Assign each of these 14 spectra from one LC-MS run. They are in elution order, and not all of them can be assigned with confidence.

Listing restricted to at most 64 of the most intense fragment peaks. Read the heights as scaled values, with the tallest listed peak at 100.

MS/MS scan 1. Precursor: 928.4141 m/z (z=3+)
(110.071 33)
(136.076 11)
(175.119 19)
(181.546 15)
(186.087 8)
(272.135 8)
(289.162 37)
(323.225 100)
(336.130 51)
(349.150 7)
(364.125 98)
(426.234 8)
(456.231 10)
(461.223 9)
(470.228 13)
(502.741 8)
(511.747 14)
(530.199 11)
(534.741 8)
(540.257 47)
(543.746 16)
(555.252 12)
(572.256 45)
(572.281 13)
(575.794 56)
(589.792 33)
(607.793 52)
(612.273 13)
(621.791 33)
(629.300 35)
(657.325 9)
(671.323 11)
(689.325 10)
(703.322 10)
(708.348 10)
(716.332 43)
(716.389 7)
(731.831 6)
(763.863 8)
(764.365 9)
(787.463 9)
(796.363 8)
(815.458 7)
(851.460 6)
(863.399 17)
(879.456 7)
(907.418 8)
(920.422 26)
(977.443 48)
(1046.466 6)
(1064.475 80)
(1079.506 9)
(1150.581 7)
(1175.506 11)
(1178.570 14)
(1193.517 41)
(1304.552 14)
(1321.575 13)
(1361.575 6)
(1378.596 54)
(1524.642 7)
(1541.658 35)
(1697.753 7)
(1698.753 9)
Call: (tmtpro)-Q(-nh3)DHPSSM(ox)GVYGQESGGFSGPGENR, favoured
Observed mass: 2782.220 Da
Explained peaks:
1064.475 → y11
1378.596 → y14
977.443 → y10
572.256 → b8²⁺
716.332 → y7
1193.517 → y12
289.162 → y2
1541.658 → y15
629.300 → y6
621.791 → b9²⁺
110.071 → H immonium
920.422 → y9
175.119 → y1
863.399 → y8
543.746 → b7²⁺
1304.552 → y13-NH3
1178.570 → b9-CH4SO
612.273 → y6-NH3
470.228 → b6²⁺
572.281 → y5
1321.575 → y13
555.252 → y5-NH3
1175.506 → y12-H2O
136.076 → Y immonium
703.322 → b10²⁺
1698.753 → y17+i
1079.506 → b8-CH4SO
461.223 → b6-H2O²⁺
272.135 → y2-NH3
534.741 → b7-H2O²⁺
186.087 → GQ internal
1697.753 → y17
349.150 → YGQ internal
1524.642 → y15-NH3
1361.575 → y14-NH3
1046.466 → y11-H2O
731.831 → b11²⁺

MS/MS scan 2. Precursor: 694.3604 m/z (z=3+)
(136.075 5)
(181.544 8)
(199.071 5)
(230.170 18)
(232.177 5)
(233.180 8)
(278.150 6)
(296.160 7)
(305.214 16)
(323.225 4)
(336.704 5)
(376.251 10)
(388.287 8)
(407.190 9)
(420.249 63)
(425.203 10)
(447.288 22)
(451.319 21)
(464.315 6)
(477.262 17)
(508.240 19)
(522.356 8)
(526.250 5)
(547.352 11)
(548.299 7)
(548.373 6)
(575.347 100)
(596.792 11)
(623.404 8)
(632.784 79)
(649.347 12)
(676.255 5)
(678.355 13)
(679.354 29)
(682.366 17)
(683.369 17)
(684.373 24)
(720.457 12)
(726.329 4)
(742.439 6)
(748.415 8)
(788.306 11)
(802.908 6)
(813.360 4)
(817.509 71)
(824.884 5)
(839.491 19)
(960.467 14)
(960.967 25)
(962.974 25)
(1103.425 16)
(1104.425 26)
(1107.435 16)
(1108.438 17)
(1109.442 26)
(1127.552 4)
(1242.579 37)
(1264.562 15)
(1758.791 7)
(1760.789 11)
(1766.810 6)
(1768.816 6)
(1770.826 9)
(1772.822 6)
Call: (tmtpro)-GDATVSYEDPPTAK(tmtpro), carrying a sodium ion in place of a proton (+21.982 Da) at an undetermined site, probable
Protein: RNA-binding protein EWS (Ewsr1, Q61545)
Observed mass: 2080.059 Da
Explained peaks:
817.509 → y5
451.319 → y1
477.262 → b2
305.214 → cleaved tag
1264.562 → b9
649.347 → b4
720.457 → y4
522.356 → y2
623.404 → y3
748.415 → b5
548.299 → b3
802.908 → y12²⁺
136.075 → Y immonium
1127.552 → b8

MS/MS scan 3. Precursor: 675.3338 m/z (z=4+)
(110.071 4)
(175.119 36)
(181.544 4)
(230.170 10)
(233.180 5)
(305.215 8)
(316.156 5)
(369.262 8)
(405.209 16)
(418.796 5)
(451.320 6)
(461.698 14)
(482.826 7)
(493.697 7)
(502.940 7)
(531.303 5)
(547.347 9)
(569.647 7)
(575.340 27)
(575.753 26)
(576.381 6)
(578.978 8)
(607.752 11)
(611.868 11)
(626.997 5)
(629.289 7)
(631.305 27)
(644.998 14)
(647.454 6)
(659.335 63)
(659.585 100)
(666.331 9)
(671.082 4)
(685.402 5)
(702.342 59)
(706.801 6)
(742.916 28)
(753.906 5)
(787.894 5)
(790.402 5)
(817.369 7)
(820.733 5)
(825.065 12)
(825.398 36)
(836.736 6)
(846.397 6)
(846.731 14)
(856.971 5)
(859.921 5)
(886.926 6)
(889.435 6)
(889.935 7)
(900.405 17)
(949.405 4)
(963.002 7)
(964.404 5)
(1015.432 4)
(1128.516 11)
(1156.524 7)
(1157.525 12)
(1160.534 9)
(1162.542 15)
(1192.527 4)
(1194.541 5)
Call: (tmtpro)-K(tmtpro)VQEEFDIDM(ox)DAPETER, carrying a sodium ion in place of a proton (+21.982 Da) at an undetermined site, probable
Observed mass: 2697.306 Da
Explained peaks:
659.585 → precursor-CH4SO⁴⁺+i
659.335 → precursor-CH4SO⁴⁺
702.342 → y6
175.119 → y1
742.916 → b7²⁺
631.305 → y5
575.753 → y10-CH4SO²⁺
900.405 → y8-CH4SO
405.209 → y3
607.752 → y10²⁺
611.868 → b5²⁺
547.347 → b4²⁺
305.215 → cleaved tag
369.262 → b1²⁺
817.369 → y7
482.826 → b3²⁺
418.796 → b2²⁺
316.156 → y5²⁺
964.404 → y8
685.402 → b6²⁺
671.082 → precursor-NH3⁴⁺

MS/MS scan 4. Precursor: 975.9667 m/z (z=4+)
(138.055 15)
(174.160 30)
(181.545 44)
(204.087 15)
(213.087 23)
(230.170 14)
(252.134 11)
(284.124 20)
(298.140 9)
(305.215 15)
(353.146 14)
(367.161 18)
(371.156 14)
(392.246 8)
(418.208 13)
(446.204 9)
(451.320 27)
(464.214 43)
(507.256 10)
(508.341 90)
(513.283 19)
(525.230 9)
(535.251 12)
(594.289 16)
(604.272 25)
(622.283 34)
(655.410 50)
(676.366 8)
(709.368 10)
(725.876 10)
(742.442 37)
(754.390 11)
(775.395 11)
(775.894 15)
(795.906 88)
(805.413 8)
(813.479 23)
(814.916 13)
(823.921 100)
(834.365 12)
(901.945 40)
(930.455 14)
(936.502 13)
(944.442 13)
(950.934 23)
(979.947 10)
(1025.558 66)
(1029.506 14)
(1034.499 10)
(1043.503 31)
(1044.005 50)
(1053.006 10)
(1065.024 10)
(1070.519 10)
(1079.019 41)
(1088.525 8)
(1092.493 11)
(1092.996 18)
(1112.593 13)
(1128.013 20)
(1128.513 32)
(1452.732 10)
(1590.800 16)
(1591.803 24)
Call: (tmtpro)-SSTEARPGTSTAGT(ph)PDGPEAPPGPDASPDASFGK(tmtpro), secure
Formula: C150[13C]14H257N40[15N]4O63P
Precursor error: +0.7 ppm
Protein: Membrane-associated phosphatidylinositol transfer protein 1 (Pitpnm1, O35954)
Observed mass: 3899.838 Da
Explained peaks:
823.921 → y14²⁺
508.341 → y2
795.906 → b14-H3PO4²⁺
1025.558 → y7
1044.005 → b19-H3PO4²⁺+i
655.410 → y3
464.214 → PPGPD internal
1079.019 → b20-H3PO4²⁺
901.945 → b16-H3PO4²⁺
742.442 → y4
1128.513 → b20²⁺+i
1043.503 → b19-H3PO4²⁺
451.320 → y1
1591.803 → b14-H3PO4+i
950.934 → b16²⁺
213.087 → PD internal
813.479 → y5
284.124 → GPE internal
1128.013 → b20²⁺
513.283 → y7²⁺
1092.996 → b19²⁺+i
367.161 → PDGP internal
1590.800 → b14-H3PO4
775.894 → y13²⁺+i
305.215 → cleaved tag
930.455 → b17-H3PO4²⁺
371.156 → PDAS internal
814.916 → y14-H2O²⁺
936.502 → b6
1112.593 → y8
535.251 → PPGPDA internal
252.134 → PPG internal
775.395 → y13²⁺
754.390 → b13²⁺
1092.493 → b19²⁺
725.876 → b12²⁺
1452.732 → y12
709.368 → b4
525.230 → PGPDAS internal
298.140 → PEA internal
392.246 → b1

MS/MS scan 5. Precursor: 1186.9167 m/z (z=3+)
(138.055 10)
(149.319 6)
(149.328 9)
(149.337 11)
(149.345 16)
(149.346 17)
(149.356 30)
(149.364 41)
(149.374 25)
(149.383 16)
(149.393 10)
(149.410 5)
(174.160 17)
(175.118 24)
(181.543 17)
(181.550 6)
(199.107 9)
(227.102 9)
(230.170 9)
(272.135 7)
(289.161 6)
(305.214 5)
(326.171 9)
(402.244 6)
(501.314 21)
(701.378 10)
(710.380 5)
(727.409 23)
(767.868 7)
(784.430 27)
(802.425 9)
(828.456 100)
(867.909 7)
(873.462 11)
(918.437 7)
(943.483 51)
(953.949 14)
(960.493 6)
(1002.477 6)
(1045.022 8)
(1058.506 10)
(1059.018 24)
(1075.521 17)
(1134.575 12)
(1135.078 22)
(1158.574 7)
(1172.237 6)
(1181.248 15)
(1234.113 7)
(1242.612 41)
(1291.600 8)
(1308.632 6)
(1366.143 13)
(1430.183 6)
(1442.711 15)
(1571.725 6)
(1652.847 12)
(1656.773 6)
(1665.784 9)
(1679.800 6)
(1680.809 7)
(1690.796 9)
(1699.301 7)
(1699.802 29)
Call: (tmtpro)-LD(-h2o)GETASDSESRAETAPLPTSVDDTPEVLNR, favoured
Observed mass: 3557.728 Da
Explained peaks:
828.456 → y7
943.483 → y8
1242.612 → y23²⁺
175.118 → y1
1059.018 → b18²⁺
727.409 → y6
1135.078 → y21²⁺+i
501.314 → y4
1075.521 → b8
1442.711 → y13
1181.248 → precursor-NH3³⁺
953.949 → b16²⁺
1366.143 → b24²⁺
1652.847 → y15
1134.575 → y21²⁺
873.462 → b6
701.378 → b4
1058.506 → y9
802.425 → b5
227.102 → PE internal
326.171 → PEV internal
199.107 → PT internal
1291.600 → b10
867.909 → b14²⁺
272.135 → y2-NH3
918.437 → b15²⁺
767.868 → b12²⁺
1308.632 → b23²⁺
960.493 → b7
1002.477 → b17²⁺
402.244 → y3
289.161 → y2
710.380 → y6-NH3
305.214 → cleaved tag

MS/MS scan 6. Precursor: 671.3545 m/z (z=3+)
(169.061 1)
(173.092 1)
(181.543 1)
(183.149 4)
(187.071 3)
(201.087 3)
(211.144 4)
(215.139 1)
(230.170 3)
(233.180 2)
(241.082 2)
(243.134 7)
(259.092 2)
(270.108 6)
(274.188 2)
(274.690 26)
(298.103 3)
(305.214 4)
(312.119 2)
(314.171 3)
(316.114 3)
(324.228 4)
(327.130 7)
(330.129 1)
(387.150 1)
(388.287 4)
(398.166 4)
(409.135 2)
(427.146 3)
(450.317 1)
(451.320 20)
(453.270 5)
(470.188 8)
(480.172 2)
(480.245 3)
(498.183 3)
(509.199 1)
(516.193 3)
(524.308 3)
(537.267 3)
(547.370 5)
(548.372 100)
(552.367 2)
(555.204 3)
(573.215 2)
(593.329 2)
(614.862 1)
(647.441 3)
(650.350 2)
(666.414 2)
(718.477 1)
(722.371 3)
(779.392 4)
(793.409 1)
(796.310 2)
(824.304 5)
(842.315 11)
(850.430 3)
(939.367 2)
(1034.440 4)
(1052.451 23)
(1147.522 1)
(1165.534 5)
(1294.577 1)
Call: EGEEAGPGDPLLEAVPK(tmtpro), secure
Formula: C82[13C]7H143N19[15N]2O31
Precursor error: -0.9 ppm
Protein: Hsp90 co-chaperone Cdc37 (Cdc37, Q61081)
Observed mass: 2011.042 Da
Explained peaks:
548.372 → y2
274.690 → y2²⁺
1052.451 → b11
451.320 → y1
842.315 → b9
243.134 → LE internal
327.130 → GPGD internal
270.108 → PGD internal
453.270 → PLLE internal
824.304 → b9-H2O
1165.534 → b12
305.214 → cleaved tag
1034.440 → b11-H2O
211.144 → PL internal
183.149 → PL-CO internal
324.228 → y3²⁺
298.103 → b3-H2O
427.146 → b4-H2O
480.245 → PGDPL internal
498.183 → b5-H2O
647.441 → y3
201.087 → EA internal
316.114 → b3
516.193 → b5
555.204 → b6-H2O
524.308 → PLLEA internal
187.071 → b2
314.171 → LEA internal
573.215 → b6
241.082 → EE-H2O internal
939.367 → b10
593.329 → PGDPLL internal
312.119 → EEA-H2O internal
259.092 → EE internal
1294.577 → b13
330.129 → EEA internal
173.092 → EA-CO internal
215.139 → LE-CO internal
169.061 → b2-H2O
387.150 → GEEA internal
1147.522 → b12-H2O
718.477 → y4

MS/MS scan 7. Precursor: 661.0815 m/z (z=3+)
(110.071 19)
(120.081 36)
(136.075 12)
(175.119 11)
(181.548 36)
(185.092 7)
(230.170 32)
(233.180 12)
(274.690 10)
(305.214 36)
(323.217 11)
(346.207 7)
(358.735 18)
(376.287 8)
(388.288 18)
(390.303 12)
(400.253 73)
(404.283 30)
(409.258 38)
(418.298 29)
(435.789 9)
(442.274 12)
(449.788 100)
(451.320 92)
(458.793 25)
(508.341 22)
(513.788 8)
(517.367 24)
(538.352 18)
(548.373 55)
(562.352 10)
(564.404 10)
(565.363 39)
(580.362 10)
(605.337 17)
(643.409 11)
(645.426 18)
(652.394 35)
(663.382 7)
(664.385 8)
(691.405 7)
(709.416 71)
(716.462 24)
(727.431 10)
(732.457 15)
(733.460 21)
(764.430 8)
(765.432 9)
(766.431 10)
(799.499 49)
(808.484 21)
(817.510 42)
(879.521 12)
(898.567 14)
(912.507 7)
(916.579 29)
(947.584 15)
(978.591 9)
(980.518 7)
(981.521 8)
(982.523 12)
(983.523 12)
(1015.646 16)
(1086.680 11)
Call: (tmtpro)-SLFRRVLSAPPK(tmtpro) with an M+2 precursor, probable
Formula: C79[13C]14H157N21[15N]4O21
Protein: RAS protein activator like-3 (Rasal3, Q8C2K5)
Observed mass: 1980.223 Da (M+2 peak)
Explained peaks:
449.788 → y6-H2O²⁺
451.320 → y1
548.373 → y2
120.081 → F immonium
305.214 → cleaved tag
652.394 → b3
916.579 → y6
458.793 → y6²⁺
716.462 → y4
645.426 → y3
358.735 → y4²⁺
1015.646 → y7
898.567 → y6-H2O
323.217 → y3²⁺
274.690 → y2²⁺
580.362 → b7-NH3²⁺

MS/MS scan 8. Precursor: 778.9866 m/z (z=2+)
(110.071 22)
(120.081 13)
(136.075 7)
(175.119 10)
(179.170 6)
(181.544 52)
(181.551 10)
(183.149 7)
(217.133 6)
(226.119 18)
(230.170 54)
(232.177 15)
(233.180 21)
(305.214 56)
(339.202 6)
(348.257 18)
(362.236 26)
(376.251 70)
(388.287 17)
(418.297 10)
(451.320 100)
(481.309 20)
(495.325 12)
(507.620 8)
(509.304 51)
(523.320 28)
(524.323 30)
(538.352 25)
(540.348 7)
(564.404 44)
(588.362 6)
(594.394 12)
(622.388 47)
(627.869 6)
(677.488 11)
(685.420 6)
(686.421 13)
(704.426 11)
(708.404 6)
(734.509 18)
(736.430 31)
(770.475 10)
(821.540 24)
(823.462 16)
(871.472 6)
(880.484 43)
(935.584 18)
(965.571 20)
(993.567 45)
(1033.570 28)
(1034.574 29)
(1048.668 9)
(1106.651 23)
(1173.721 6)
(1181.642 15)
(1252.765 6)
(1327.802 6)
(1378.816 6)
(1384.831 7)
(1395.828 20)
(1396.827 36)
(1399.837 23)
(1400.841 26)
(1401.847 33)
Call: (tmtpro)-GFINSGILK(tmtpro), secure
Formula: C60[13C]14H123N13[15N]4O18
Precursor error: +0.2 ppm
Protein: Lymphocyte antigen 6H (Ly6h, Q9WUC3)
Observed mass: 1555.959 Da
Termini: one end was not made by the enzyme
Explained peaks:
451.320 → y1
305.214 → cleaved tag
509.304 → b2
622.388 → b3
993.567 → b7
564.404 → y2
880.484 → b6
736.430 → b4
362.236 → b1
821.540 → y5
1106.651 → b8
481.309 → a2
965.571 → a7
734.509 → y4
935.584 → y6
823.462 → b5
120.081 → F immonium
594.394 → a3
677.488 → y3
770.475 → precursor-NH3²⁺
1048.668 → y7

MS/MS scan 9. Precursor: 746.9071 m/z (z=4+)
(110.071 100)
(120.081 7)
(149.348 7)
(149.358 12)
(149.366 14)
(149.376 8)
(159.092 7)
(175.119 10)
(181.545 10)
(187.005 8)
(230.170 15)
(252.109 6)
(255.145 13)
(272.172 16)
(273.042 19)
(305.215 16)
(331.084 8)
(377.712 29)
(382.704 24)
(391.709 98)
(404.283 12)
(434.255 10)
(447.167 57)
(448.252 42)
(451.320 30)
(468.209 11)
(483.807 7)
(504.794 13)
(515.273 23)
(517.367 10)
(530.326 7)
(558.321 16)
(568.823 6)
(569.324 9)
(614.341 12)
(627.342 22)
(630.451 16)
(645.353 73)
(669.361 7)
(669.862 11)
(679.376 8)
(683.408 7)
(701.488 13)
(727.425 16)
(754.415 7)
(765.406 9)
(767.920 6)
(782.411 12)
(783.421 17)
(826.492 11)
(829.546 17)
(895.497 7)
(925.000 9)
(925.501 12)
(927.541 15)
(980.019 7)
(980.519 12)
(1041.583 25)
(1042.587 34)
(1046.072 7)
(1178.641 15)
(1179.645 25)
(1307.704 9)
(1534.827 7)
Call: (tmtpro)-DGVSHLIQ(-nh3)SGGLGGLQHNTVLVGWPR, favoured
Observed mass: 2983.599 Da
Explained peaks:
110.071 → H immonium
391.709 → b5-H2O²⁺
645.353 → b4-H2O
448.252 → b6-H2O²⁺
1041.583 → y9
515.273 → y4
783.421 → b14²⁺
727.425 → y6
272.172 → y2
558.321 → b3-H2O
305.215 → cleaved tag
1178.641 → y10
927.541 → y8
255.145 → y2-NH3
504.794 → b7-H2O²⁺
782.411 → b5-H2O
980.519 → y19²⁺+i
614.341 → y5
826.492 → y7
175.119 → y1
980.019 → y19²⁺
895.497 → b6-H2O
159.092 → W immonium
252.109 → HN internal

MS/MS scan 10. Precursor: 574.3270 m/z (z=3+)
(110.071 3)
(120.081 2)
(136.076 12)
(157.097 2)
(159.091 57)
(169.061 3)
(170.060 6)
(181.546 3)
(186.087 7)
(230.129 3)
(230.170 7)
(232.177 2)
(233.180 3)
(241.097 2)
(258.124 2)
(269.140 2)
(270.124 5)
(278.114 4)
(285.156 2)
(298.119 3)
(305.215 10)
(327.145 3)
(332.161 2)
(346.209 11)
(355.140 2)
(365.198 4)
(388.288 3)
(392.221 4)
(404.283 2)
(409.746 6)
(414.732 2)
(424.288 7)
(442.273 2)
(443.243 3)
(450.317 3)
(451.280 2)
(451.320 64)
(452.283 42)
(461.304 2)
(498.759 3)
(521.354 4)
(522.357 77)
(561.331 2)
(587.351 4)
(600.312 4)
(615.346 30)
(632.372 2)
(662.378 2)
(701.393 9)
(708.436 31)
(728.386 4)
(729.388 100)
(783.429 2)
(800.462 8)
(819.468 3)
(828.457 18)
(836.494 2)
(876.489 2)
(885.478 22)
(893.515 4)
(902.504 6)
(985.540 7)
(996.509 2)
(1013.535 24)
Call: (tmtpro)-FYNVGQWAK(tmtpro), secure
Formula: C70[13C]14H123N15[15N]4O19
Precursor error: -0.1 ppm
Protein: DOMON domain-containing protein FRRS1L (Frrs1l, B1AXV0)
Observed mass: 1719.959 Da
Termini: one end was not made by the enzyme
Explained peaks:
729.388 → b3
522.357 → y2
451.320 → y1
159.091 → W immonium
452.283 → b1
708.436 → y3
615.346 → b2
1013.535 → b6
885.478 → b5
828.457 → b4
136.076 → Y immonium
346.209 → y3-NH3²⁺
305.215 → cleaved tag
701.393 → a3
800.462 → a4
424.288 → a1
985.540 → a6
186.087 → GQ internal
278.114 → YN internal
893.515 → y5
587.351 → a2
819.468 → y4-NH3
230.129 → WA-CO internal
876.489 → y5-NH3
120.081 → F immonium
285.156 → VGQ internal
836.494 → y4
157.097 → VG internal
258.124 → WA internal
996.509 → b6-NH3

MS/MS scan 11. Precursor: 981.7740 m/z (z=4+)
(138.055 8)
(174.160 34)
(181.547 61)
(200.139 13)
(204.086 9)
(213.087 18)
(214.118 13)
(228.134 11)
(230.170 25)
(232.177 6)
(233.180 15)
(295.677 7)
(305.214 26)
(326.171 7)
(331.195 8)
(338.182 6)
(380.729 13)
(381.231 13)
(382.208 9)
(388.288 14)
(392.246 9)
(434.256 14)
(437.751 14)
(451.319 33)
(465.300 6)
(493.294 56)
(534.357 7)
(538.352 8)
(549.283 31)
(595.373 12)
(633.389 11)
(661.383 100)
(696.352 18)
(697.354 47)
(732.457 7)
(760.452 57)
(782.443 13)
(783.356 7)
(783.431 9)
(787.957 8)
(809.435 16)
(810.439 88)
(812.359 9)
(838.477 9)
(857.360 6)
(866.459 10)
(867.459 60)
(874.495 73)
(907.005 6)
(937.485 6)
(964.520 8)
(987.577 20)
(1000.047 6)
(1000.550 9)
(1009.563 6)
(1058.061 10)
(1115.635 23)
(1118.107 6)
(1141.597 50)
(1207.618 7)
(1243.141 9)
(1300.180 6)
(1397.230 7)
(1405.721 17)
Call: (tmtpro)-STPAVNIQPDIAGGWDWHTK(tmtpro)PGGFGMGSK(tmtpro), probable
Formula: C159[13C]21H274N40[15N]6O49S
Precursor error: +1.5 ppm
Protein: Auxilin (Dnajc6, Q80TZ3)
Observed mass: 3923.067 Da
Termini: one end was not made by the enzyme
Explained peaks:
661.383 → b4
874.495 → b6
760.452 → b5
493.294 → b2
1141.597 → y9
451.319 → y1
305.214 → cleaved tag
1115.635 → b8
987.577 → b7
595.373 → y3
633.389 → a4
866.459 → y19³⁺
783.431 → y5
382.208 → PAVN internal
392.246 → b1
538.352 → y2
326.171 → PDI internal
732.457 → a5
465.300 → a2

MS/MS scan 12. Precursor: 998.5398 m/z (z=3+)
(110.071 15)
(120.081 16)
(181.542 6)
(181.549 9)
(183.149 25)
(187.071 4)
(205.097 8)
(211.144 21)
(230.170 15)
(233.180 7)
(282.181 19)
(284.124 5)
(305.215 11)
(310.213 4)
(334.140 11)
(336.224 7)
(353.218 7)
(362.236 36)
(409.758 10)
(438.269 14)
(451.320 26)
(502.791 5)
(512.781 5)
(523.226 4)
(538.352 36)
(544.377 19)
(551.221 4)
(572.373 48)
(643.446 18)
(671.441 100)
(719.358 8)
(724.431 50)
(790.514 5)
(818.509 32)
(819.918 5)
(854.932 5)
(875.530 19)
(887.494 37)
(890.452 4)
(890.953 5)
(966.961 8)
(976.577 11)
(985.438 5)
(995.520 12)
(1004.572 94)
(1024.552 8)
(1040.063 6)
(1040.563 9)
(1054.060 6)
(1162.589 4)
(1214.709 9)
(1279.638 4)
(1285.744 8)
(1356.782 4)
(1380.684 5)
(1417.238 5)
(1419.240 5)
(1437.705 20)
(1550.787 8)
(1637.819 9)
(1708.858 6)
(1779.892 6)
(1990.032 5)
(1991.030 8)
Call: (tmtpro)-GPLVFGEPIAASLGTD(-h2o)GTHYWSK(tmtpro), probable
Formula: C127[13C]14H211N29[15N]4O38
Precursor error: +1.1 ppm
Protein: Dihydropyrimidinase-related protein 1 (Crmp1, P97427)
Observed mass: 2992.598 Da
Explained peaks:
671.441 → b4
1004.572 → b7
724.431 → y3
572.373 → b3
887.494 → y4
362.236 → b1
538.352 → y2
818.509 → b5
451.320 → y1
183.149 → PL-CO internal
211.144 → PL internal
1437.705 → y10
875.530 → b6
282.181 → PIA internal
544.377 → a3
643.446 → a4
120.081 → F immonium
110.071 → H immonium
995.520 → y16²⁺
334.140 → FGE internal
305.215 → cleaved tag
976.577 → a7
1637.819 → y12
1214.709 → b9
719.358 → y10²⁺
1285.744 → b10
1991.030 → y16+i
205.097 → FG internal
1550.787 → y11
1024.552 → y5
353.218 → PIAA internal
1708.858 → y13
1779.892 → y14
1054.060 → b19²⁺
1990.032 → y16
890.953 → y14²⁺+i
512.781 → y5²⁺
854.932 → y13²⁺
790.514 → a5
1380.684 → y9
284.124 → GEP internal
1356.782 → b11
187.071 → GE internal
310.213 → PLV internal
890.452 → y14²⁺
1279.638 → y8

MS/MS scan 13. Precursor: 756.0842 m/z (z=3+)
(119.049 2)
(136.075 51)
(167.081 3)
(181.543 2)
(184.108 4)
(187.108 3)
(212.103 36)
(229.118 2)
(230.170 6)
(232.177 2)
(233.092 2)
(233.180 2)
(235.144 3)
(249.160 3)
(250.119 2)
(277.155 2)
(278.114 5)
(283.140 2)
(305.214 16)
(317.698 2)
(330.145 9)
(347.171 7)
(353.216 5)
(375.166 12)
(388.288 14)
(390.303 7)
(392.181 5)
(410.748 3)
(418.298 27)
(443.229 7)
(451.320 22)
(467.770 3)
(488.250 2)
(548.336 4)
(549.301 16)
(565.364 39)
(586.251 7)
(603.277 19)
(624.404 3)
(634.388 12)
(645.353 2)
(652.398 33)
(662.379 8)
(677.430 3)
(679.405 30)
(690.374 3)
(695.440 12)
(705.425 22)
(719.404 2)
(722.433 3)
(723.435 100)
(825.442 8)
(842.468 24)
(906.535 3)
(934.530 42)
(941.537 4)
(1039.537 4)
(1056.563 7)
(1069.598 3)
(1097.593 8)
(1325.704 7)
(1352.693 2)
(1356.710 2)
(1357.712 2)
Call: (tmtpro)-IFSAPNYLDVYNNK(tmtpro), secure
Formula: C93[13C]14H162N20[15N]4O29
Precursor error: +0.8 ppm
Observed mass: 2265.231 Da
Termini: one end was not made by the enzyme
Explained peaks:
723.435 → b4
136.075 → Y immonium
934.530 → b6
565.364 → b2
212.103 → PN internal
652.398 → b3
679.405 → y3
418.298 → b1
842.468 → y4
705.425 → b4-H2O
451.320 → y1
603.277 → PNYLD internal
305.214 → cleaved tag
634.388 → b3-H2O
375.166 → PNY internal
695.440 → a4
825.442 → y4-NH3
662.379 → y3-NH3
1097.593 → b7
1056.563 → y6
390.303 → a1
1325.704 → b9
392.181 → YLD internal
278.114 → NY internal
1039.537 → y6-NH3
941.537 → y5
548.336 → y2-NH3
184.108 → PN-CO internal
249.160 → YL-CO internal
1069.598 → a7
906.535 → a6
624.404 → a3
250.119 → NY-CO internal
277.155 → YL internal
229.118 → LD internal
488.250 → PNYL internal
283.140 → APN internal

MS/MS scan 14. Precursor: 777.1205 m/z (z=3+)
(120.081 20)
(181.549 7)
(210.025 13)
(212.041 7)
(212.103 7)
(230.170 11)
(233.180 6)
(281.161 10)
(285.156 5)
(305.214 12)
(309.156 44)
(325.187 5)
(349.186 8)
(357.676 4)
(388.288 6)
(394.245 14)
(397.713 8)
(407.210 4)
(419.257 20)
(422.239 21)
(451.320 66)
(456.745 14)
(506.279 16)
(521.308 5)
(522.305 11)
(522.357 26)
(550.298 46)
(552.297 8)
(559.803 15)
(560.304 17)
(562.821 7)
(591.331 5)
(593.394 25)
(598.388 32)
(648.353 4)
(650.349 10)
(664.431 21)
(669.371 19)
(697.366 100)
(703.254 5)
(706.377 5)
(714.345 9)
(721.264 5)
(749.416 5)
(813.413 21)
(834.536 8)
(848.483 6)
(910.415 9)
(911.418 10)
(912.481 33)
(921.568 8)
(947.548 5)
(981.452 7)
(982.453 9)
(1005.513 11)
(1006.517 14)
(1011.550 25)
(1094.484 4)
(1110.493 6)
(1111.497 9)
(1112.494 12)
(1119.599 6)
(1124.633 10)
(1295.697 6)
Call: (tmtpro)-M(ox)FDVVVIGGGISGLAAAK(tmtpro), secure
Formula: C93[13C]14H179N21[15N]4O29S
Precursor error: +1.0 ppm
Protein: Amine oxidase [flavin-containing] A (Maoa, Q64133)
Observed mass: 2328.340 Da
Termini: one end was not made by the enzyme
Explained peaks:
451.320 → y1
912.481 → b5
522.357 → y2
593.394 → y3
1011.550 → b6
813.413 → b4
664.431 → y4
120.081 → F immonium
305.214 → cleaved tag
1124.633 → b7
650.349 → b3-CH4SO
714.345 → b3
921.568 → y7
834.536 → y6
1295.697 → b10
848.483 → b5-CH4SO
947.548 → b6-CH4SO
285.156 → IGGG internal
749.416 → b4-CH4SO

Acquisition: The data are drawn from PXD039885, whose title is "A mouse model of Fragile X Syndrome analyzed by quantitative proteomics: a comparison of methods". organism=Mus musculus. Sample conditions: material: cerebellum; tmt mix: wild type and Fmr1 knockout. Cleavage enzyme: trypsin. MS2 spectra: HCD, acquired on Orbitrap Eclipse.